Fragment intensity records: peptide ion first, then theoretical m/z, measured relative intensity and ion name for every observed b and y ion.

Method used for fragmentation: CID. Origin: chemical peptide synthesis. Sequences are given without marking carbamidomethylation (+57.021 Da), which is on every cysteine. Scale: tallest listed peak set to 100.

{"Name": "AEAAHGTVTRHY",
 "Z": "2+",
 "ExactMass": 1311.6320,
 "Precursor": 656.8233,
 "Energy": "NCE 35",
 "peakList": [[201.087,4,"b2"],[272.124,13,"b3"],[319.140,11,"y2"],[319.648,2,"b7++"],[343.161,3,"b4"],[388.706,2,"y6++"],[417.217,2,"y7++"],[419.706,2,"b9++"],[475.241,28,"y3"],[480.220,36,"b5"],[485.746,66,"y8++"],[497.757,12,"b10++"],[521.265,23,"y9++"],[537.242,12,"b6"],[556.783,81,"y10++"],[566.286,50,"b11++"],[576.289,31,"y4"],[621.305,8,"y11++"],[638.289,41,"b7"],[675.357,16,"y5"],[737.358,10,"b8"],[776.405,19,"y6"],[833.426,100,"y7"],[838.405,2,"b9"],[970.485,34,"y8"],[994.506,24,"b10"],[1041.522,2,"y9"]]}

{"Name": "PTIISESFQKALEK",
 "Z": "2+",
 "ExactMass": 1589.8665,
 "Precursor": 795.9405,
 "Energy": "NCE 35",
 "peakList": [[276.155,6,"y2"],[312.192,15,"b3"],[389.239,8,"y3"],[425.276,14,"b4"],[432.253,1,"y7++"],[460.277,15,"y4"],[475.769,2,"y8++"],[512.308,4,"b5"],[540.290,2,"y9++"],[566.306,2,"b10++"],[583.806,8,"y10++"],[588.372,21,"y5"],[601.824,11,"b11++"],[640.348,20,"y11++"],[641.350,13,"b6"],[658.366,6,"b12++"],[696.890,59,"y12++"],[716.430,16,"y6"],[722.888,14,"b13++"],[728.383,8,"b7"],[747.414,22,"y13++"],[863.499,23,"y7"],[875.451,6,"b8"],[950.531,52,"y8"],[1003.509,11,"b9"],[1079.573,34,"y9"],[1131.604,14,"b10"],[1166.605,100,"y10"],[1202.642,19,"b11"],[1279.689,34,"y11"],[1315.726,26,"b12"],[1392.773,7,"y12"],[1444.768,22,"b13"]]}

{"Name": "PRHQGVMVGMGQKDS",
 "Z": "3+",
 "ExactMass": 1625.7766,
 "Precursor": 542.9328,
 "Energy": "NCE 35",
 "peakList": [[221.077,4,"y2"],[254.161,4,"b2"],[260.143,3,"b4++"],[288.654,10,"b5++"],[333.150,3,"y6++"],[338.188,57,"b6++"],[349.172,8,"y3"],[361.661,4,"y7++"],[391.220,9,"b3"],[403.708,83,"b7++"],[411.195,11,"y8++"],[453.242,98,"b8++"],[476.715,14,"y9++"],[477.230,11,"y4"],[481.753,82,"b9++"],[519.279,7,"b4"],[526.249,6,"y10++"],[534.252,35,"y5"],[547.273,5,"b10++"],[575.784,12,"b11++"],[576.300,15,"b5"],[618.789,5,"y12++"],[639.813,33,"b12++"],[665.292,24,"y6"],[675.369,24,"b6"],[687.319,10,"y13++"],[703.861,44,"b13++"],[722.314,100,"y7"],[761.374,28,"b14++"],[765.369,1,"y14++"],[806.409,17,"b7"],[821.382,27,"y8"],[905.477,5,"b8"],[952.423,16,"y9"],[962.499,4,"b9"],[1108.513,1,"y11"]]}

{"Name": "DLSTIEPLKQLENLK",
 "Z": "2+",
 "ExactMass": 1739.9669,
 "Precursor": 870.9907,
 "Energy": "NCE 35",
 "peakList": [[260.197,1,"y2"],[374.240,7,"y3"],[417.198,2,"b4"],[499.282,1,"b9++"],[503.282,4,"y4"],[530.282,3,"b5"],[541.832,6,"y9++"],[563.311,2,"b10++"],[606.353,4,"y10++"],[616.366,6,"y5"],[619.853,1,"b11++"],[659.325,6,"b6"],[662.895,6,"y11++"],[684.374,2,"b12++"],[713.419,14,"y12++"],[741.396,7,"b13++"],[744.425,11,"y6"],[756.377,2,"b7"],[756.935,31,"y13++"],[797.938,7,"b14++"],[813.477,33,"y14++"],[985.604,3,"y8"],[997.556,2,"b9"],[1082.657,100,"y9"],[1125.615,6,"b10"],[1211.699,51,"y10"],[1238.699,8,"b11"],[1324.783,12,"y11"],[1367.742,11,"b12"],[1425.831,3,"y12"],[1481.785,6,"b13"],[1512.863,3,"y13"],[1594.869,7,"b14"]]}

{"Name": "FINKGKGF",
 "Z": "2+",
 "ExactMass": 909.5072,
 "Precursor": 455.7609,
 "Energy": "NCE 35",
 "peakList": [[166.086,6,"y1"],[223.108,10,"y2"],[261.160,16,"b2"],[325.685,29,"y6++"],[344.711,6,"b6++"],[373.221,10,"b7++"],[375.203,6,"b3"],[382.227,23,"y7++"],[408.224,19,"y4"],[503.298,3,"b4"],[536.319,13,"y5"],[560.319,3,"b5"],[650.362,100,"y6"],[688.414,16,"b6"],[763.446,6,"y7"]]}

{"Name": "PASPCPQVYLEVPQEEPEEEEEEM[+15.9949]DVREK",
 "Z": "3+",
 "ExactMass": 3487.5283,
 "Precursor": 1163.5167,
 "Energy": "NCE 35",
 "peakList": [[432.257,2,"y3"],[513.213,3,"b5"],[531.325,7,"y4"],[646.352,2,"y5"],[719.804,2,"y11++"],[738.324,2,"b7"],[793.387,3,"y6"],[832.851,11,"y13++"],[837.392,7,"b8"],[897.373,5,"y14++"],[922.430,3,"y7"],[961.894,5,"y15++"],[1000.456,4,"b9"],[1025.923,1,"y16++"],[1051.472,2,"y8"],[1074.450,100,"y17++"],[1113.540,6,"b10"],[1123.984,25,"y18++"],[1180.515,3,"y9"],[1188.505,9,"y19++"],[1242.582,8,"b11"],[1245.047,9,"y20++"],[1309.558,2,"y10"],[1326.579,37,"y21++"],[1341.651,23,"b12"],[1376.113,10,"y22++"],[1438.600,2,"y11"],[1440.142,2,"y23++"],[1488.669,66,"y24++"],[1566.762,1,"b14"],[1567.643,1,"y12"],[1568.684,5,"y25++"],[1617.210,39,"y26++"],[1660.726,7,"y27++"],[1664.696,9,"y13"],[1671.719,2,"b28++"],[1695.805,3,"b15"],[1696.245,3,"y28++"],[1793.738,2,"y14"],[1824.847,3,"b16"]]}

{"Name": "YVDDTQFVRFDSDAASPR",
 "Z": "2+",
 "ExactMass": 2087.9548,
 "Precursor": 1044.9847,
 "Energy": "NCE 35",
 "peakList": [[359.204,1,"y3"],[430.241,1,"y4"],[483.220,3,"y9++"],[501.278,63,"y5"],[616.305,1,"y6"],[684.339,2,"y12++"],[703.337,41,"y7"],[748.368,2,"y13++"],[798.892,100,"y14++"],[818.364,5,"y8"],[856.405,63,"y15++"],[913.919,3,"y16++"],[963.453,1,"y17++"],[965.432,10,"y9"],[1124.537,5,"b9"],[1271.605,2,"b10"],[1386.632,48,"b11"],[1588.691,53,"b13"],[1659.729,2,"b14"],[1730.766,3,"b15"],[1817.798,4,"b16"]]}

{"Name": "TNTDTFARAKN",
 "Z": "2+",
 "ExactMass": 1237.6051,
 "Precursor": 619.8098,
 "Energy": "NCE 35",
 "peakList": [[216.098,24,"b2"],[261.156,4,"y2"],[317.146,2,"b3"],[332.193,6,"y3"],[404.227,2,"y7++"],[432.173,33,"b4"],[454.217,3,"b8++"],[461.741,2,"y8++"],[488.294,21,"y4"],[489.736,18,"b9++"],[512.265,30,"y9++"],[533.220,9,"b5"],[553.783,100,"b10++"],[559.331,31,"y5"],[569.286,29,"y10++"],[680.289,2,"b6"],[706.399,15,"y6"],[807.447,58,"y7"],[907.427,33,"b8"],[922.474,13,"y8"],[978.464,25,"b9"],[1023.522,12,"y9"],[1106.559,16,"b10"]]}

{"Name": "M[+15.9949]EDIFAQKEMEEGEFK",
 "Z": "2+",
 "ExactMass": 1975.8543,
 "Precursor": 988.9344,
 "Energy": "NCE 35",
 "peakList": [[294.181,22,"y2"],[392.112,33,"b3"],[480.245,33,"y4"],[505.196,22,"b4"],[609.288,33,"y5"],[663.306,11,"y11++"],[723.302,11,"b6"],[736.840,11,"y12++"],[738.330,22,"y6"],[793.382,89,"y13++"],[842.347,22,"b14++"],[851.360,100,"b7"],[869.371,44,"y7"],[915.417,22,"y15++"],[998.414,33,"y8"],[1108.498,22,"b9"],[1126.509,67,"y9"],[1239.538,22,"b10"],[1254.567,33,"y10"],[1325.604,78,"y11"],[1368.581,22,"b11"],[1472.673,67,"y12"],[1497.624,11,"b12"],[1585.757,11,"y13"],[1683.688,33,"b14"]]}

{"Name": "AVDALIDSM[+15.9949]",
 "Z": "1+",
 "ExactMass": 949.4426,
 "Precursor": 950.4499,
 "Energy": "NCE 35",
 "peakList": [[286.140,4,"b3"],[357.177,9,"b4"],[368.112,6,"y3"],[470.261,63,"b5"],[481.196,30,"y4"],[583.345,100,"b6"],[594.280,13,"y5"],[665.317,10,"y6"],[698.372,48,"b7"],[780.344,16,"y7"],[785.404,74,"b8"]]}

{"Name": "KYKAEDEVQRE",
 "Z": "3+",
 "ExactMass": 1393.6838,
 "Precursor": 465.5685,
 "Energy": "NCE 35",
 "peakList": [[148.060,2,"y1"],[210.634,1,"b3++"],[216.614,4,"y3++"],[246.152,1,"b4++"],[266.148,9,"y4++"],[292.166,11,"b2"],[304.162,14,"y2"],[310.674,2,"b5++"],[368.187,13,"b6++"],[388.183,2,"y6++"],[420.261,2,"b3"],[432.220,89,"y3"],[482.243,5,"b8++"],[488.223,1,"y8++"],[491.298,2,"b4"],[531.289,55,"y4"],[546.272,2,"b9++"],[552.270,13,"y9++"],[620.340,4,"b5"],[624.323,12,"b10++"],[633.802,100,"y10++"],[660.331,34,"y5"],[735.367,2,"b6"],[775.358,10,"y6"],[864.410,4,"b7"],[904.401,2,"y7"],[975.438,8,"y8"]]}

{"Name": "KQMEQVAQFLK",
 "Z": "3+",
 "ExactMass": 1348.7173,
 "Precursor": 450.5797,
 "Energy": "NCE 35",
 "peakList": [[130.602,2,"y2++"],[147.113,5,"y1"],[257.161,1,"b2"],[259.126,3,"b4++"],[260.197,5,"y2"],[268.166,3,"y4++"],[303.684,19,"y5++"],[323.155,36,"b5++"],[353.218,17,"y6++"],[372.689,58,"b6++"],[388.201,6,"b3"],[407.265,12,"y3"],[408.208,45,"b7++"],[417.248,11,"y7++"],[472.237,7,"b8++"],[481.769,3,"y8++"],[517.244,14,"b4"],[535.324,52,"y4"],[545.771,10,"b9++"],[547.289,4,"y9++"],[602.313,20,"b10++"],[606.361,100,"y5"],[611.318,5,"y10++"],[645.302,44,"b5"],[705.429,30,"y6"],[744.371,14,"b6"],[815.408,2,"b7"]]}

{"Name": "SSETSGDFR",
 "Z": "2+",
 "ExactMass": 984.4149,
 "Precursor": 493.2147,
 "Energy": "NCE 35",
 "peakList": [[175.119,20,"y1"],[291.138,5,"y5++"],[304.114,13,"b3"],[322.187,100,"y2"],[341.661,3,"y6++"],[405.162,30,"b4"],[406.183,33,"y7++"],[437.214,12,"y3"],[449.699,17,"y8++"],[549.215,4,"b6"],[581.268,75,"y5"],[664.242,21,"b7"],[682.315,99,"y6"],[811.310,51,"b8"],[898.390,1,"y8"]]}

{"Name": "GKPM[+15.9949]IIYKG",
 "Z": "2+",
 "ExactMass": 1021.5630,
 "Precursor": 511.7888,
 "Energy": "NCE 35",
 "peakList": [[186.124,19,"b2"],[204.134,4,"y2"],[367.198,7,"y3"],[410.225,3,"b7++"],[419.231,69,"y7++"],[430.212,2,"b4"],[474.273,4,"b8++"],[480.282,32,"y4"],[483.278,3,"y8++"],[543.296,4,"b5"],[593.366,5,"y5"],[656.380,15,"b6"],[740.401,2,"y6"],[819.443,34,"b7"],[837.454,100,"y7"]]}